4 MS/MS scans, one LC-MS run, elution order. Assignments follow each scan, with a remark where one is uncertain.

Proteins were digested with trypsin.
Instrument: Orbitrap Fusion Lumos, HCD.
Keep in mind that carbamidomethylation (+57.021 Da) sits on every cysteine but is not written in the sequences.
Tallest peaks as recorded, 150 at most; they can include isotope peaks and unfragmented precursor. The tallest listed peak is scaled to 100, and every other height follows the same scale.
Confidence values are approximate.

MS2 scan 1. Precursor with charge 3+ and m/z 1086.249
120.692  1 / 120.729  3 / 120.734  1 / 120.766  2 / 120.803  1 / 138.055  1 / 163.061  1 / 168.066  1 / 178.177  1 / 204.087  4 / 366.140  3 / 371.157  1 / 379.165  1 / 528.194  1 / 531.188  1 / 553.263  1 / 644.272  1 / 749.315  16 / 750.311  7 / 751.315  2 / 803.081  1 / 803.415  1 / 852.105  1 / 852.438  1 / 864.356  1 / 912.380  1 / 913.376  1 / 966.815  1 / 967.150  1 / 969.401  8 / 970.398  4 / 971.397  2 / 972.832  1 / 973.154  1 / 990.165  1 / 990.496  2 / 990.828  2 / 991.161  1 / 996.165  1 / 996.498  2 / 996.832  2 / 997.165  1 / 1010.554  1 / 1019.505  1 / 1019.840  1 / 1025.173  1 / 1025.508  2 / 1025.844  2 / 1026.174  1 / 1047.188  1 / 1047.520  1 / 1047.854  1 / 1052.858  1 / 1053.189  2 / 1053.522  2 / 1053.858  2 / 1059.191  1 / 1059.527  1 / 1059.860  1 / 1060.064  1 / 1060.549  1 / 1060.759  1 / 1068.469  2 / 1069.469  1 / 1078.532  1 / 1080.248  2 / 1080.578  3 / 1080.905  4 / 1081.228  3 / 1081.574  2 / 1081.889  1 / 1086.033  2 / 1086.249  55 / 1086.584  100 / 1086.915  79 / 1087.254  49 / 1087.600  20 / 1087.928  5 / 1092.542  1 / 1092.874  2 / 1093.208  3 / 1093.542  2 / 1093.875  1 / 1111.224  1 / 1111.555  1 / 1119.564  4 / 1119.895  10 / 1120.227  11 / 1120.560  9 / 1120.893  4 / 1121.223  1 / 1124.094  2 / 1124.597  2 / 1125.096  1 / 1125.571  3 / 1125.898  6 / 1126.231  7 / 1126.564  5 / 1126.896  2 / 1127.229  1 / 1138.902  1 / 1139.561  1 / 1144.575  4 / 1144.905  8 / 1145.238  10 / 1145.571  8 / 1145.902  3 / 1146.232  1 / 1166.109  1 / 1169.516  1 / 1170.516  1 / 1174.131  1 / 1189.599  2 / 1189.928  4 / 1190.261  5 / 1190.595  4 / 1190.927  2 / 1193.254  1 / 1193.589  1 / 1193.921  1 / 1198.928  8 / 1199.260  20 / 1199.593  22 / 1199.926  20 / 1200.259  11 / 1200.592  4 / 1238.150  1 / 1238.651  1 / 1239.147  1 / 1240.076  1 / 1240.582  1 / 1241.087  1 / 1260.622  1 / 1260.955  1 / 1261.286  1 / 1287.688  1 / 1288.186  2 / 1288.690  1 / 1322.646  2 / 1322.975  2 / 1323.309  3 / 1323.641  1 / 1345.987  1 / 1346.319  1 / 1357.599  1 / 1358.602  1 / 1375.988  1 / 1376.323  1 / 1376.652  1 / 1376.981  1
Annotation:
1010.554  b9
1060.064  y20^2
1080.248  prec-H2O^3
1080.578  prec-H2O^3 M+1
1080.905  prec-H2O^3 M+2
1086.249  prec^3
1086.584  prec^3 M+1
1086.915  prec^3 M+2
1087.254  prec^3 M+3
1124.094  y22^2
1124.597  y22^2 M+1
1125.096  y22^2 M+2
1238.150  y24^2
1238.651  y24^2 M+1
1239.147  y24^2 M+2
1287.688  y25^2
1288.186  y25^2 M+1
1288.690  y25^2 M+2
Best match: EVINQVVEVGAPVTHKGDESGLAPTTEVKPR
Probability: 0.55

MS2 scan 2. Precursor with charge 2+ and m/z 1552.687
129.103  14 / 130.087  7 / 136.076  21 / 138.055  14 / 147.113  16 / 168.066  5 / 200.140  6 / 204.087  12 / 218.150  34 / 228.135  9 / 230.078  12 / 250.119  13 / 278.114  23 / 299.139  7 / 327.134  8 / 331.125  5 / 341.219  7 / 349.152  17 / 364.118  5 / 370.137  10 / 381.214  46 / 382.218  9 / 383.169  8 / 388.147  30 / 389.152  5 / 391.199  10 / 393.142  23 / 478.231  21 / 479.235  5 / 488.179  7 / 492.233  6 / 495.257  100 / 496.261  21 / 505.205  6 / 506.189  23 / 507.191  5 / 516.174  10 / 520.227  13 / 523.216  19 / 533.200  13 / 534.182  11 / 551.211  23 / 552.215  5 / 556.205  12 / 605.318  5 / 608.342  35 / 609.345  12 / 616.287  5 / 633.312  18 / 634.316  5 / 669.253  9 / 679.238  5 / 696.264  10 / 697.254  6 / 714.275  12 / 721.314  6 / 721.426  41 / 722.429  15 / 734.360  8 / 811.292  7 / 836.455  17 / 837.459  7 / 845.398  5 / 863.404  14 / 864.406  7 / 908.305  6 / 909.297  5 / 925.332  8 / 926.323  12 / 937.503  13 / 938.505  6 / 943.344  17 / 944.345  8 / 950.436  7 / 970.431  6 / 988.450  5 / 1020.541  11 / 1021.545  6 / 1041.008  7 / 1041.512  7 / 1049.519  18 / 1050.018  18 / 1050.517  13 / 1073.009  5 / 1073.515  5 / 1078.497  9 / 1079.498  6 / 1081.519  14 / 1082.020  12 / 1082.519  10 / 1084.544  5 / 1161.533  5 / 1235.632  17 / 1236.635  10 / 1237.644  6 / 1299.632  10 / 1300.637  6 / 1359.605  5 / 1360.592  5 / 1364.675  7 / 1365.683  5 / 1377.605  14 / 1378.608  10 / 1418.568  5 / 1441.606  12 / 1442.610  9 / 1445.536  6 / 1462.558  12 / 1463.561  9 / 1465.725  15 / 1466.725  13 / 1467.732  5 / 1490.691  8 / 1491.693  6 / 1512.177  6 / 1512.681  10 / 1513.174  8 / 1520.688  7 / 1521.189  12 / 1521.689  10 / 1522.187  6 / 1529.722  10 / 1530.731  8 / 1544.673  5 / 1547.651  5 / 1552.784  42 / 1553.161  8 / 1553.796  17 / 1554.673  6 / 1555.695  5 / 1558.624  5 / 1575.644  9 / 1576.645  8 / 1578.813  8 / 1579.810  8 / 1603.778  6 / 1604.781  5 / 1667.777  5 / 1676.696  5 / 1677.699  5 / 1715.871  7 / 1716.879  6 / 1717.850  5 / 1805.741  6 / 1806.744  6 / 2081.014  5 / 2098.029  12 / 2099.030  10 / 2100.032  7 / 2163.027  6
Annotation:
129.103  y1-H2O
130.087  y1-NH3
136.076  Y immonium
147.113  y1
200.140  y2-H2O
218.150  y2
228.135  int(IN)
230.078  int(ND)
250.119  int(YN-CO)
278.114  int(YN)
299.139  int(YY-CO)
327.134  int(YY)
331.125  int(TND)
341.219  int(LIN)
349.152  int(NYA)
364.118  int(M(+15.99)TD)
370.137  b4-H2O
381.214  y3
382.218  y3 M+1
383.169  int(PNGN)
388.147  b4
389.152  b4 M+1
391.199  int(INY)
393.142  int(NDY)
478.231  y4-NH3
479.235  y4-NH3 M+1
495.257  y4
496.261  y4 M+1
520.227  int(PNGNH)
523.216  a5
533.200  b5-H2O
534.182  b5-NH3
551.211  b5
552.215  b5 M+1
556.205  int(NDYY)
608.342  y5
609.345  y5 M+1
633.312  int(PNGNHL)
634.316  int(PNGNHL) M+1
696.264  b6-H2O
697.254  b6-NH3
714.275  b6
721.426  y6
722.429  y6 M+1
811.292  b7-NH3
836.455  y7
837.459  y7 M+1
925.332  b8-H2O
926.323  b8-NH3
937.503  y8
938.505  y8 M+1
943.344  b8
944.345  b8 M+1
1020.541  y9-CH4SO
1021.545  y9-CH4SO M+1
1049.519  y19-CH4SO^2
1050.018  y19-CH4SO^2 M+1
1050.517  y19-CH4SO^2 M+2
1073.009  y19-NH3^2
1073.515  y19-NH3^2 M+1
1081.519  y19^2
1082.020  y19^2 M+1
1082.519  y19^2 M+2
1084.544  y9
1235.632  y11-CH4SO
1236.635  y11-CH4SO M+1
1237.644  y11-CH4SO M+2
1299.632  y11
1300.637  y11 M+1
1364.675  y12-CH4SO
1365.683  y12-CH4SO M+1
1445.536  b13-NH3
1462.558  b13
1463.561  b13 M+1
1465.725  y13-CH4SO
1466.725  y13-CH4SO M+1
1467.732  y13-CH4SO M+2
1520.688  prec-CH4SO^2
1521.189  prec-CH4SO^2 M+1
1521.689  prec-CH4SO^2 M+2
1522.187  prec-CH4SO^2 M+3
1529.722  y13
1530.731  y13 M+1
1547.651  a14
1558.624  b14-NH3
1575.644  b14
1576.645  b14 M+1
1578.813  y14-CH4SO
1579.810  y14-CH4SO M+1
1676.696  b15
1677.699  b15 M+1
1715.871  y15-CH4SO
1716.879  y15-CH4SO M+1
1805.741  b16
1806.744  b16 M+1
2098.029  y19-CH4SO
2099.030  y19-CH4SO M+1
2100.032  y19-CH4SO M+2
Best match: GTNDYYNDPNGNHLTESQM(+15.99)TDLINYAK
Probability: 0.99
PTMs: oxidation on M19; Order not fixed by the main ion series: G1-D4, N7-D8, P9-H13, S17-Q18

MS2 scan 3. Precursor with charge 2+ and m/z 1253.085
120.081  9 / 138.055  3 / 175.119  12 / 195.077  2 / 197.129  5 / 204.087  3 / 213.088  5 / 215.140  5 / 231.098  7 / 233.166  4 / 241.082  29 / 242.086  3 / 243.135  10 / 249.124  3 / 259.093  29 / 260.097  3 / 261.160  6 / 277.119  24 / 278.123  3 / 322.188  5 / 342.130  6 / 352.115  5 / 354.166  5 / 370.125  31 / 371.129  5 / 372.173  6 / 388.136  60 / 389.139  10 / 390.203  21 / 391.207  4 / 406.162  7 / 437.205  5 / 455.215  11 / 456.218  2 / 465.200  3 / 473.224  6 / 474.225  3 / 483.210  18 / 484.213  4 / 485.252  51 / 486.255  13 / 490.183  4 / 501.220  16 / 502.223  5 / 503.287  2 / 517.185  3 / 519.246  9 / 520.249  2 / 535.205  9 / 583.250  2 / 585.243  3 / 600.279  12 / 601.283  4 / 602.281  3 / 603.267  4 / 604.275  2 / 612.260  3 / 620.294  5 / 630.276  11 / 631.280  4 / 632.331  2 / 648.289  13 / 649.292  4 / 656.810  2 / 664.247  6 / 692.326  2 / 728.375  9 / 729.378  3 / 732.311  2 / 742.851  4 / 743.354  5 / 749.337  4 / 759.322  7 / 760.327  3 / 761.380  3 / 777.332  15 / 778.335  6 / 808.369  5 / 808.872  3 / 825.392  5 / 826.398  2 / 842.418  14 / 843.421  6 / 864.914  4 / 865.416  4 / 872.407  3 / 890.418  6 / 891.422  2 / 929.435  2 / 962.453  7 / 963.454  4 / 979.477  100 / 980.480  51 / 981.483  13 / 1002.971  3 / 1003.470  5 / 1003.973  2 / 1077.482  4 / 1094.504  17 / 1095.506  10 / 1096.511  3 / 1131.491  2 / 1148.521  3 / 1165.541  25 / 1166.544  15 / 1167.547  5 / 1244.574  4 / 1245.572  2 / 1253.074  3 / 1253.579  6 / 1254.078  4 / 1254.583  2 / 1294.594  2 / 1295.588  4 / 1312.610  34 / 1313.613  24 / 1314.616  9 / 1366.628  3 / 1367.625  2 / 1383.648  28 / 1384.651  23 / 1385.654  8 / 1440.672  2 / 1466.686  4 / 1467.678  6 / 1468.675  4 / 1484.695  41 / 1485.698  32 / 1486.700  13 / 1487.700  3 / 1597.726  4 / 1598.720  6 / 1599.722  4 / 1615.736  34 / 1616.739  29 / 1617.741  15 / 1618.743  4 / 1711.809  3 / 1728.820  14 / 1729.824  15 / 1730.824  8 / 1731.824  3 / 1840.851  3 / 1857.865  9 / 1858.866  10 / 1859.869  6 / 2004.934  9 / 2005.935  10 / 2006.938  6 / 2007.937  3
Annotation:
120.081  F immonium
175.119  y1
215.140  int(EI-CO)
231.098  a2
233.166  int(IF-CO)
241.082  b2-H2O
242.086  b2-H2O M+1
243.135  int(EI)
249.124  int(FE-CO)
259.093  b2
260.097  b2 M+1
261.160  int(IF)
277.119  int(FE)
278.123  int(FE) M+1
322.188  y2
370.125  b3-H2O
371.129  b3-H2O M+1
388.136  b3
389.139  b3 M+1
390.203  int(EIF)
391.207  int(EIF) M+1
473.224  a4
474.225  a4 M+1
483.210  b4-H2O
484.213  b4-H2O M+1
485.252  y3
486.255  y3 M+1
501.220  b4
502.223  b4 M+1
503.287  int(IFEL)
519.246  int(EEIF)
520.249  int(EEIF) M+1
583.250  y4-NH3
600.279  y4
601.283  y4 M+1
602.281  y4 M+2
620.294  a5
630.276  b5-H2O
631.280  b5-H2O M+1
648.289  b5
649.292  b5 M+1
656.810  y10^2
692.326  y11^2
728.375  y5
729.378  y5 M+1
742.851  y12^2
743.354  y12^2 M+1
749.337  a6
759.322  b6-H2O
760.327  b6-H2O M+1
777.332  b6
778.335  b6 M+1
808.369  y13^2
808.872  y13^2 M+1
825.392  y6-NH3
826.398  y6-NH3 M+1
842.418  y6
843.421  y6 M+1
864.914  y14^2
865.416  y14^2 M+1
872.407  b7-H2O
890.418  b7
891.422  b7 M+1
929.435  y15^2
962.453  y7-NH3
963.454  y7-NH3 M+1
979.477  y7
980.480  y7 M+1
981.483  y7 M+2
1002.971  y16^2
1003.470  y16^2 M+1
1003.973  y16^2 M+2
1077.482  y8-NH3
1094.504  y8
1095.506  y8 M+1
1096.511  y8 M+2
1148.521  y9-NH3
1165.541  y9
1166.544  y9 M+1
1167.547  y9 M+2
1244.574  prec-NH3^2
1253.074  prec^2
1253.579  prec^2 M+1
1254.078  prec^2 M+2
1254.583  prec^2 M+3
1294.594  y10-H2O
1295.588  y10-NH3
1312.610  y10
1313.613  y10 M+1
1314.616  y10 M+2
1366.628  y11-NH3
1367.625  y11-NH3 M+1
1383.648  y11
1384.651  y11 M+1
1385.654  y11 M+2
1466.686  y12-H2O
1467.678  y12-NH3
1468.675  y12-NH3 M+1
1484.695  y12
1485.698  y12 M+1
1486.700  y12 M+2
1487.700  y12 M+3
1597.726  y13-H2O
1598.720  y13-NH3
1599.722  y13-NH3 M+1
1615.736  y13
1616.739  y13 M+1
1617.741  y13 M+2
1618.743  y13 M+3
1711.809  y14-NH3
1728.820  y14
1729.824  y14 M+1
1730.824  y14 M+2
1731.824  y14 M+3
1840.851  y15-NH3
1857.865  y15
1858.866  y15 M+1
1859.869  y15 M+2
2004.934  y16
2005.935  y16 M+1
2006.938  y16 M+2
2007.937  y16 M+3
Best match: EEEIFELMTAFADHNKDYFR
Probability: 0.99
PTMs: none; Order not fixed by the main ion series: none

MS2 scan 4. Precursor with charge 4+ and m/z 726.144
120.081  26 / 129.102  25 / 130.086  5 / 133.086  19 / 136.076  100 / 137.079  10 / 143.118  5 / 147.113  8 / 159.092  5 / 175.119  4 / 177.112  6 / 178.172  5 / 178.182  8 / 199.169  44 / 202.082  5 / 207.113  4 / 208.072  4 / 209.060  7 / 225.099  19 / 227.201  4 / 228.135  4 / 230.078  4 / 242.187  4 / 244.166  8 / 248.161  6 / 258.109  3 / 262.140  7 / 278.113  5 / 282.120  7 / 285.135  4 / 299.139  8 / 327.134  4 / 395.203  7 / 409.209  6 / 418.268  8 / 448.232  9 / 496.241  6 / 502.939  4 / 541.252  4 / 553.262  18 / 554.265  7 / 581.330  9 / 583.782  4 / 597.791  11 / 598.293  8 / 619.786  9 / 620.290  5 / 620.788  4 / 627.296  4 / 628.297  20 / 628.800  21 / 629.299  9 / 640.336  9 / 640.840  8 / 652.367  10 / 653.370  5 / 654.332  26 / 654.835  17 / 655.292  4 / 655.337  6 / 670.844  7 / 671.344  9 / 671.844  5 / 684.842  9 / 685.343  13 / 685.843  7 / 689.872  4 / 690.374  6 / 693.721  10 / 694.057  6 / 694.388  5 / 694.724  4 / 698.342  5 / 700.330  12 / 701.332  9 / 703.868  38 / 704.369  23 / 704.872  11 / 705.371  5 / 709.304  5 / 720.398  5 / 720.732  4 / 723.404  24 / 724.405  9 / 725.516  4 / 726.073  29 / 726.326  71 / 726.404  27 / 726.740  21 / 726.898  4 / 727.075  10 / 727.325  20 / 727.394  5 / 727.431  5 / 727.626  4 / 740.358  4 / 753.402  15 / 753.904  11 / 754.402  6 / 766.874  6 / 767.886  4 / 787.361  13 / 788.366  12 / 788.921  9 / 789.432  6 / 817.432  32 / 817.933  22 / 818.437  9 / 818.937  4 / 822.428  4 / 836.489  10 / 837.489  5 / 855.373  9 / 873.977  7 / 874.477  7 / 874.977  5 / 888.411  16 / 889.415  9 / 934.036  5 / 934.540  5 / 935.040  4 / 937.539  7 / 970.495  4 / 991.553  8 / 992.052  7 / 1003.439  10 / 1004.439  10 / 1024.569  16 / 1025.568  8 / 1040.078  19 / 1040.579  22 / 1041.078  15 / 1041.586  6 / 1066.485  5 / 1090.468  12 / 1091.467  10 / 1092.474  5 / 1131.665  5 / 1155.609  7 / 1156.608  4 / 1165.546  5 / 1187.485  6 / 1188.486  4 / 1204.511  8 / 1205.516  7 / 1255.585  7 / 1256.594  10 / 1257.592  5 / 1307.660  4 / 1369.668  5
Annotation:
129.102  y1-H2O
130.086  y1-NH3
136.076  Y immonium
137.079  Y immonium M+1
147.113  y1
228.135  int(VAG)
242.187  b2
248.161  y2
418.268  y4
581.330  y5
597.791  b12^2
598.293  b12^2 M+1
652.367  y6
653.370  y6 M+1
654.332  b13^2
654.835  b13^2 M+1
655.337  b13^2 M+2
689.872  y14-H2O^2
690.374  y14-H2O^2 M+1
703.868  b14^2
704.369  b14^2 M+1
704.872  b14^2 M+2
705.371  b14^2 M+3
723.404  y7
724.405  y7 M+1
753.402  b15^2
753.904  b15^2 M+1
754.402  b15^2 M+2
788.921  b16^2
817.432  b17^2
817.933  b17^2 M+1
818.437  b17^2 M+2
818.937  b17^2 M+3
836.489  y8
837.489  y8 M+1
873.977  b18^2
874.477  b18^2 M+1
874.977  b18^2 M+2
937.539  y9
1024.569  y10
1025.568  y10 M+1
1155.609  y11
1156.608  y11 M+1
1307.660  b13
Best match: KLPETGTHDSAGLVVAGLMSTLAAYGLTK
Probability: 0.99
PTMs: none; Order not fixed by the main ion series: K1-L2, P3-G12, G26-L27
Looks chimeric with: SHGLKPMAFNDGIYYNSDTSFGSFDK, 4+, precursor 725.34. Ions: b2 225.099, y2 262.140, b3 282.120, b4 395.203, y3 409.209, y4 496.241, y5 553.262, y6 700.330, y7 787.361, b8 822.428, y8 888.411, y9 1003.439, y10 1090.468, y11 1204.511, b12 1255.585